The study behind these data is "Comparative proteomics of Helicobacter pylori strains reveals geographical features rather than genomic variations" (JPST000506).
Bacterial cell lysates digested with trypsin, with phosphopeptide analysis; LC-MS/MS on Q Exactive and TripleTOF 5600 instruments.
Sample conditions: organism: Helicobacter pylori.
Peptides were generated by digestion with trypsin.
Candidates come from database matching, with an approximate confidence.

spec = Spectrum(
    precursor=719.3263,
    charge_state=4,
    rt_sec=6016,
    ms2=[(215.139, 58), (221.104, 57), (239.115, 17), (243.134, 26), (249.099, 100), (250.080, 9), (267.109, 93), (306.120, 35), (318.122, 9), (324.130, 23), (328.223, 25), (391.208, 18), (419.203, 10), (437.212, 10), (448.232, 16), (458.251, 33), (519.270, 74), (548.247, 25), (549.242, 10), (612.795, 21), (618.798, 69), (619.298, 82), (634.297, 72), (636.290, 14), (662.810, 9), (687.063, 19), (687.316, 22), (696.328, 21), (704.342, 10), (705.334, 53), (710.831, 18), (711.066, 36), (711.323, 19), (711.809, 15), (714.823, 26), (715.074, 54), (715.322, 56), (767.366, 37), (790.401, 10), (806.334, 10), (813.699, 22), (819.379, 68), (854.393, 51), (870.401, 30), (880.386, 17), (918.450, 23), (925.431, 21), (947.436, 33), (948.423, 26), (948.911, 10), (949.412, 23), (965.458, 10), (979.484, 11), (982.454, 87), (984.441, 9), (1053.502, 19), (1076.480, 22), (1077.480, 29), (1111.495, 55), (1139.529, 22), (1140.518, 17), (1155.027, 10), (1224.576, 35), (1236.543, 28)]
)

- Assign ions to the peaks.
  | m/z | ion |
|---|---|
| 448.232 | y3 +LC[Carbamidomethyl]R |
| 519.270 | y4 +A |
| 634.297 | y5 +D |
| 705.334 | y6 +A |
| 819.379 | y7 +N |
| 947.436 | y8 +Q |
| 1076.480 | y9 +E |
| 806.334 | y13²⁺ |
| 1155.027 | y20²⁺ |
| 687.063 | y24⁴⁺ |
| 267.109 | b2 +EH |
| 324.130 | b3 +G |
| 437.212 | b4 +L |
| 979.484 | b10 |
| 318.122 | y2-NH3 |
| 249.099 | b2-H2O |
| 306.120 | b3-H2O |
| 419.203 | b4-H2O |
| 548.247 | b5-H2O |
| 704.342 | b7-H2O |
| 239.115 | a2 |
| 714.823 | prec-H2O⁴⁺ |
| 715.074 | prec-NH3⁴⁺ |
| 215.139 | LE-CO internal |
| 243.134 | LE internal |
| 687.316 | y24⁴⁺ isotope |
| 715.322 | prec-NH3⁴⁺ isotope |
| 1077.480 | y9 isotope |

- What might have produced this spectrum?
  EHGLEGVSGLHFHTHC[Carbamidomethyl]EQNADALC[Carbamidomethyl]R
Probability: 99%